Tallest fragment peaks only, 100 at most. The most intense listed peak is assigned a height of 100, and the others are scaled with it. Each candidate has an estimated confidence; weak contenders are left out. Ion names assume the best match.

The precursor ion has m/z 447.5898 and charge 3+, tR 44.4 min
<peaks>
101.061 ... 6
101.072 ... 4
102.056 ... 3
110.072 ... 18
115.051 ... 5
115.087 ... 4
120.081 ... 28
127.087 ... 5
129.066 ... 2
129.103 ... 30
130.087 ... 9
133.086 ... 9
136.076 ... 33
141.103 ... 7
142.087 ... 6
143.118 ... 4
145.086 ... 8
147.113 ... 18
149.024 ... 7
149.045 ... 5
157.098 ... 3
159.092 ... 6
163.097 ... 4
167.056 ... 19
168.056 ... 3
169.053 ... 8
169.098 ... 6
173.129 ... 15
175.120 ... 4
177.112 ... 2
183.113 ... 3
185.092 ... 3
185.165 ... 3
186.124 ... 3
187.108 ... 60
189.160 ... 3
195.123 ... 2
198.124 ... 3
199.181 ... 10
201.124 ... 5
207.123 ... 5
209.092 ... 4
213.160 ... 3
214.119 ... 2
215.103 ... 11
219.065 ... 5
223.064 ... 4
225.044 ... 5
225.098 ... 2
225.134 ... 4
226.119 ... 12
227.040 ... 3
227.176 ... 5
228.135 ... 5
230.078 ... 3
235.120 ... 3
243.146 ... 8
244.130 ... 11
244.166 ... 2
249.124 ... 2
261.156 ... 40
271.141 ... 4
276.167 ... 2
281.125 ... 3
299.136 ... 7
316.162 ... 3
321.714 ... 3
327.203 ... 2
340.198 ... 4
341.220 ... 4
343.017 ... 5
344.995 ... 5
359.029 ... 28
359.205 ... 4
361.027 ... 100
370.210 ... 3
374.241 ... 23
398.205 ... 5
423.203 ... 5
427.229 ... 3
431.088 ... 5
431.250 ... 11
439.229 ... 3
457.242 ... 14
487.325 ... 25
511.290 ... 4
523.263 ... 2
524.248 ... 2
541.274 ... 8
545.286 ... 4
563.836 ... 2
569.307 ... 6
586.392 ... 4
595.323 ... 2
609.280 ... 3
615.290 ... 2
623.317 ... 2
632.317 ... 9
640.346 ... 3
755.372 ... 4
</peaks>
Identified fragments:
147.113 y1 +K
261.156 y2 +N
374.241 y3 +I
487.325 y4 +L
244.166 y4(2+)
586.392 y5 +V
563.836 y9(2+)
215.103 b2 +DV
457.242 b3 +K[GG]
755.372 b6 +PSN
129.103 y1-H2O
130.087 y1-NH3
243.146 y2-H2O
244.130 y2-NH3
439.229 b3-H2O
623.317 b5-H2O
187.108 a2
281.125 internal PSN-H2O
299.136 internal PSN
327.203 internal NVL
341.220 internal LIN
398.205 internal PSNV
427.229 internal K[GG]PS
511.290 internal PSNVL
541.274 internal K[GG]PSN
Assignment: DVK[GG]PSNVLINK 0.99
Monoisotopic mass: 1339.7460 Da | Precursor mass error: +1.2 ppm | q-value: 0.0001 | Source protein: Dual specificity mitogen-activated protein kinase kinase 3 (MAP2K3, P46734) | Position in protein: 190-200 | Observed mass: 1339.748 Da

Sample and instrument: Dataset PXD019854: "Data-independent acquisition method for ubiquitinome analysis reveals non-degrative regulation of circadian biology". Organism(s): Homo sapiens. Recorded for this sample: strain: U2OS; material: cells; treatment: MG132 (proteasome inhibitor); dose: 10 µM; time: 4 h; medium: DMEM with 10% fetal bovine serum; extract: diGly (K-ε-GG) antibody enrichment; fraction: pool P1. The peptides result from digestion with trypsin. The spectra come from Q Exactive, and fragmentation was by HCD.